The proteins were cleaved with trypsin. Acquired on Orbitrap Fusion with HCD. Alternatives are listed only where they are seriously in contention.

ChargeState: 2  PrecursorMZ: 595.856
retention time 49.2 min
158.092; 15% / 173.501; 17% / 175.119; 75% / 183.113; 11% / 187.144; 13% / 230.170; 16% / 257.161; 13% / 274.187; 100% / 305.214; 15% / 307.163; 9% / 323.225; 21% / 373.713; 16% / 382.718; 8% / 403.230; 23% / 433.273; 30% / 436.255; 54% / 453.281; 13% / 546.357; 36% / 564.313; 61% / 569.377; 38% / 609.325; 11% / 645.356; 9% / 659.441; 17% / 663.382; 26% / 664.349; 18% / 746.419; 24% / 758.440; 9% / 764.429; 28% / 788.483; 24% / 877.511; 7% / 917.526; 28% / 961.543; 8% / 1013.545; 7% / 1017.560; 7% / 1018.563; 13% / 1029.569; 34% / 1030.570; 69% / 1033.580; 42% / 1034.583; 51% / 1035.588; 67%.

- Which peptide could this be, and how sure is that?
  (+304.21)-QLELEVR [90%]

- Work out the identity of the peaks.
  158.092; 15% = y1-NH3 / 173.501; 17% = ? / 175.119; 75% = y1 / 183.113; 11% = ? / 187.144; 13% = ? / 230.170; 16% = ? / 257.161; 13% = y2-NH3 / 274.187; 100% = y2 / 305.214; 15% = whole tag / 307.163; 9% = ? / 323.225; 21% = ? / 373.713; 16% = ? / 382.718; 8% = ? / 403.230; 23% = y3 / 433.273; 30% = b1 / 436.255; 54% = ? / 453.281; 13% = ? / 546.357; 36% = b2 / 564.313; 61% = ? / 569.377; 38% = ? / 609.325; 11% = ? / 645.356; 9% = y5 / 659.441; 17% = ? / 663.382; 26% = ? / 664.349; 18% = ? / 746.419; 24% = ? / 758.440; 9% = y6 / 764.429; 28% = ? / 788.483; 24% = b4 / 877.511; 7% = ? / 917.526; 28% = b5 / 961.543; 8% = ? / 1013.545; 7% = ? / 1017.560; 7% = ? / 1018.563; 13% = ? / 1029.569; 34% = ? / 1030.570; 69% = ? / 1033.580; 42% = ? / 1034.583; 51% = ? / 1035.588; 67% = ?.

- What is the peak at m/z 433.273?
  At m/z 433.273 the ion is b1, which denotes the first residue (Q), charge 1+.

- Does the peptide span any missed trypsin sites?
  The peptide contains none.

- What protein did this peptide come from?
  Envoplakin (Evpl, A6HKV2), residues 1404 to 1410.